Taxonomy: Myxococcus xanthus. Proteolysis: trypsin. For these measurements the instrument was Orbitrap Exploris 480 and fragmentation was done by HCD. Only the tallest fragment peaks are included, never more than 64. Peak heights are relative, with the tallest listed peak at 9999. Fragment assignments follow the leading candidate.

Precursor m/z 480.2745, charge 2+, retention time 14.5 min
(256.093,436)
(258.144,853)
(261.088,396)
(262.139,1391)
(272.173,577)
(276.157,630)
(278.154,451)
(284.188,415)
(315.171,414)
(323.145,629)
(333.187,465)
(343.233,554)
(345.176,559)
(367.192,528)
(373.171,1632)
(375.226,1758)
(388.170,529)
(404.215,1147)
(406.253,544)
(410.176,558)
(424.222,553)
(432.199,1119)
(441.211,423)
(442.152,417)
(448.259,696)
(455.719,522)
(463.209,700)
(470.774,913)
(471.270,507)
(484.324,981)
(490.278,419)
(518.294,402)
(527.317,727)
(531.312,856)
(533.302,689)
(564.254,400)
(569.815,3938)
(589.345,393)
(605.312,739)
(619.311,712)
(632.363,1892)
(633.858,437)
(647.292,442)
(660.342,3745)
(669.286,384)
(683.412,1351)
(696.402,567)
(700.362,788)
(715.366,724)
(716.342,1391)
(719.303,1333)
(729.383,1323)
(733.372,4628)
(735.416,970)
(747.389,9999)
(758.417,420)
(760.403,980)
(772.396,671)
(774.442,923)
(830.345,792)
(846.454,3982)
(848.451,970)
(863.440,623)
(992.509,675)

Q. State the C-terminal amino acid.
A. K, lysine.

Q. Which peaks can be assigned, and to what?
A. internal-TGV = 258.144 | y2 = 262.139 | internal-VDTG = 373.171 | y3 = 375.226 | parent-H2O++ = 471.270 | y5 = 531.312 | y6 = 632.363 | y7-H2O = 729.383 | y7 = 747.389 | y8 = 846.454

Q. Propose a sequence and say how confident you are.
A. LVDTGVIDK
How sure: 0.99

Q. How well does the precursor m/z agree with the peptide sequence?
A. +1.0 ppm, based on a calculated m/z of 480.2740.

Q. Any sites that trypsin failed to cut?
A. No, none.

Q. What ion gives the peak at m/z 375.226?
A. For m/z 375.226, the assignment is y3: the last 3 residues (IDK), charge 1+.